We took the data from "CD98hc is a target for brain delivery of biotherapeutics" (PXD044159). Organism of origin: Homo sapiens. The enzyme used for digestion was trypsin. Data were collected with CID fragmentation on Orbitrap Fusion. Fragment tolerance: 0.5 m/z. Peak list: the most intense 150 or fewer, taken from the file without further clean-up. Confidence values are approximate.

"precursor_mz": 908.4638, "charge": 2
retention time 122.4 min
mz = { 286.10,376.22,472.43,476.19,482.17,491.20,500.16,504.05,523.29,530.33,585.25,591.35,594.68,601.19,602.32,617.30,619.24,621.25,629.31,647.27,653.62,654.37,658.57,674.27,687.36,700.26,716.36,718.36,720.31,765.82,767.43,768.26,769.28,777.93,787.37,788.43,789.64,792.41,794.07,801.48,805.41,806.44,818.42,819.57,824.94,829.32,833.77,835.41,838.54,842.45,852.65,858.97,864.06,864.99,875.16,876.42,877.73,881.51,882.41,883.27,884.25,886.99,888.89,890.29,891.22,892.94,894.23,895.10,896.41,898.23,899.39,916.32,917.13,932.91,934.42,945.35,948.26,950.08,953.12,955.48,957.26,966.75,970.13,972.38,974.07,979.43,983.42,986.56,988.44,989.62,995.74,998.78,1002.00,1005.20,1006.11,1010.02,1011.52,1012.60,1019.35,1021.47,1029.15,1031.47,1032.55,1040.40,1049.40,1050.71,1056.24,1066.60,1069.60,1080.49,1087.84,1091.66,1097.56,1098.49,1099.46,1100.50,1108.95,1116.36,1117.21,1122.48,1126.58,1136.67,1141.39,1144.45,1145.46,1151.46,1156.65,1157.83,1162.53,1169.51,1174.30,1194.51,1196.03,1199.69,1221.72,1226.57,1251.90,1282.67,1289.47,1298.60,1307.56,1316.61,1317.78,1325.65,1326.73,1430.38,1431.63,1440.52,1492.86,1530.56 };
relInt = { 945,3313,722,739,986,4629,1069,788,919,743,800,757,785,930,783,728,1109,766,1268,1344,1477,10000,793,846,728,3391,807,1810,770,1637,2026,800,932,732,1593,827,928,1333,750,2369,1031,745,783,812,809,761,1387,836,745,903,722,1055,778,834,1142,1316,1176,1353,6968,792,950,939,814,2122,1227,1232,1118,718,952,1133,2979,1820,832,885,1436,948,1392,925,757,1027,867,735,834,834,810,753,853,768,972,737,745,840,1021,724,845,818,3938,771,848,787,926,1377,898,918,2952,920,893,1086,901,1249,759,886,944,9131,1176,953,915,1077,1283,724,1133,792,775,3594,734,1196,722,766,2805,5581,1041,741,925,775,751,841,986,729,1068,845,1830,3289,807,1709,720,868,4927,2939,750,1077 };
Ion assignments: 376.22 y1, 491.20 y2, 654.37 y3, 767.43 y4, 882.41 y5, 1011.52 y6, 1098.49 y7, 1169.51 y8, 585.25 y8++, 1316.61 y9, 1431.63 y10, 716.36 y10++, 1530.56 y11, 765.82 y11++, 801.48 y12++, 286.10 b3, 500.16 b5, 647.27 b6, 718.36 b7, 805.41 b8, 934.42 b9, 1049.40 b10, 1162.53 b11, 1325.65 b12, 1440.52 b13, 1080.49 y7-H2O, 1298.60 y9-H2O, 482.17 b5-H2O, 629.31 b6-H2O, 700.26 b7-H2O, 787.37 b8-H2O, 1031.47 b10-H2O, 1144.45 b11-H2O, 1307.56 b12-H2O, 1021.47 a10, 899.39 p-H2O++, 768.26 y4 13C, 788.43 b8-H2O 13C, 883.27 y5 13C, 1012.60 y6 13C, 1032.55 b10-H2O 13C, 1099.46 y7 13C, 1145.46 b11-H2O 13C, 1317.78 y9 13C, 1326.73 b12 13C
Proposed peptides:
1. TIAVDFASEDIYDK[+229.1629] 99%
PTMs: a TMT 6/10/11-plex tag on K14; Molecular formula: C79[13C]4H127N16[15N]O28; Calculated monoisotopic mass: 1814.9141 Da; Share of listed intensity explained: 52%; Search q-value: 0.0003; Organism: Homo sapiens; Precursor neutral mass: 1814.913 Da; Residues the ladder does not order: T1-I2